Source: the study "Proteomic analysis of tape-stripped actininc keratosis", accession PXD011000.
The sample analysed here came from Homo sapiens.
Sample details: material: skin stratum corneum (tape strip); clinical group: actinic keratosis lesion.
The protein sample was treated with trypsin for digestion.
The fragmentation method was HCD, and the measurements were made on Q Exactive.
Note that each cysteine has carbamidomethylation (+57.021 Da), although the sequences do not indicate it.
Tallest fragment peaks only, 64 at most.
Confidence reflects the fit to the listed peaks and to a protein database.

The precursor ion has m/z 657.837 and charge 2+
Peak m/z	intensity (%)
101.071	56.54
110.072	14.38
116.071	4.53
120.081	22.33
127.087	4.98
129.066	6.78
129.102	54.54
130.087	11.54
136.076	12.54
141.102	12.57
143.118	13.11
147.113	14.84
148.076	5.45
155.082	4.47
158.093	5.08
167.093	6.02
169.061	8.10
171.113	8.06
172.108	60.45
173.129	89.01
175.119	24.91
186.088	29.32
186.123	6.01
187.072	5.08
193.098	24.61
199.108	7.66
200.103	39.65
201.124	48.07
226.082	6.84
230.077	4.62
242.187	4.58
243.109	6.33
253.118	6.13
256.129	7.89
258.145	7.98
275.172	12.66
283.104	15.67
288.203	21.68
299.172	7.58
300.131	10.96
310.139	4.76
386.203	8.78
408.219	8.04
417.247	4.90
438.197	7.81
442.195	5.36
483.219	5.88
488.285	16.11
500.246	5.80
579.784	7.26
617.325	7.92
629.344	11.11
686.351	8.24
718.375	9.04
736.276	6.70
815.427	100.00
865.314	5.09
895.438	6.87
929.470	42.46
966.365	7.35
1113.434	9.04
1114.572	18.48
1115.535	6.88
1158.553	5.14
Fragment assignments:
| m/z | ion |
|---|---|
| 175.119 | y1 |
| 288.203 | y2 |
| 417.247 | y3 |
| 488.285 | y4 |
| 617.325 | y5 |
| 718.375 | y6 |
| 815.427 | y7 |
| 408.219 | y7^2+ |
| 929.470 | y8 |
| 201.124 | b2 |
| 258.145 | b3 |
| 386.203 | b4 |
| 500.246 | b5 |
| 158.093 | y1-NH3 |
| 483.219 | b5-NH3 |
| 173.129 | a2 |
| 299.172 | int LGQ |
| 300.131 | int GQN |
| 442.195 | int NPTE |
| 101.071 | immonium Q |
Candidates:
1) SLGQNPTEAELR [very high]
Mods: none; Formula: C54H91N17O21; Explained intensity: 47%